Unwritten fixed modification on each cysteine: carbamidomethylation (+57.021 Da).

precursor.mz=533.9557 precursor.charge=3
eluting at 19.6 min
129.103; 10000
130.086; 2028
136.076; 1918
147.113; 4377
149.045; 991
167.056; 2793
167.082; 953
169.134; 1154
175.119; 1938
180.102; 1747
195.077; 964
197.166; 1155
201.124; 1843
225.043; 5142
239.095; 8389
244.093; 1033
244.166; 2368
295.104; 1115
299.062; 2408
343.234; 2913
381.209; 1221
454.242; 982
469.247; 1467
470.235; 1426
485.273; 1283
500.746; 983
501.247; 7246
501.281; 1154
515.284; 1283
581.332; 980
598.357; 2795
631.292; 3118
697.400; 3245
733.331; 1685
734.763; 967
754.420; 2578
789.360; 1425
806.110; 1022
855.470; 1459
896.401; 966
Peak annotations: 129.103 is y1-H2O | 130.086 is y1-NH3 | 147.113 is y1 | 244.166 is y2 | 343.234 is a3 | 454.242 is internal PNNK | 485.273 is b4 | 581.332 is b5-NH3 | 598.357 is b5 | 697.400 is y6 | 754.420 is y7 | 855.470 is y8
ID: KIENIM(ox)TGPNNKPK [0.99]
Chemical formula: C68H118N20O22S | Calculated monoisotopic mass: 1598.8450 Da | Mass error: +0.2 ppm | Explained intensity: 38% | Bonds covered: 7 of 13 | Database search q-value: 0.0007 | Species: Sparus aurata | Precursor neutral mass: 1598.845 Da

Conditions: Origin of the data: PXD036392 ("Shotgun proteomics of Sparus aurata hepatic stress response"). The sample comes from Sparus aurata. The sample: material: liver; trial: net handling; time: 45 days. The proteins were cleaved with trypsin. Data were collected on Q Exactive.